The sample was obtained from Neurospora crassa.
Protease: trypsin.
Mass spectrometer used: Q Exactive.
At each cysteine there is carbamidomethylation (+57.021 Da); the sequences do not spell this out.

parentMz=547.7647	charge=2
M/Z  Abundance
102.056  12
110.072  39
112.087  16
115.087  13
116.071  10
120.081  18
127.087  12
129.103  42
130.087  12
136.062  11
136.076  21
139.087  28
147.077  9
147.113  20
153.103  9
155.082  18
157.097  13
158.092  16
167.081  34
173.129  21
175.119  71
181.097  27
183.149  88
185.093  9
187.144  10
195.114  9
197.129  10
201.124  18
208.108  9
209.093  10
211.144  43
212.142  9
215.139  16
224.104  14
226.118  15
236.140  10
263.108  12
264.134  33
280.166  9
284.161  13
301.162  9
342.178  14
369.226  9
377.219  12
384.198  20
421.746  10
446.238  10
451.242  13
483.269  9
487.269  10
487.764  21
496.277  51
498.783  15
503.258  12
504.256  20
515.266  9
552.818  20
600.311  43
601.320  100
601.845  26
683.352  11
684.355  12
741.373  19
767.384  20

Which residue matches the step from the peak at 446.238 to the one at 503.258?
The difference is 57.020, which corresponds to glycine (G), residue mass 57.021.

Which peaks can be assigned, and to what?
y1+ (175.119), y4+ (446.238), y5+ (503.258), y6+ (600.311), b2+ (201.124), y1-NH3+ (158.092), y7-H3PO4+ (683.352), y7-H3PO4++ (342.178), a2+ (173.129), parent-H3PO4++ (498.783), imm. R-NH3 (112.087)

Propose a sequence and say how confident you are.
* ISLT(ph)PGPSSR (very strong)

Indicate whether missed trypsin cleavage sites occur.
No.

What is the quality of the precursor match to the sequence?
Theoretical m/z 547.7657; mass error -1.9 ppm.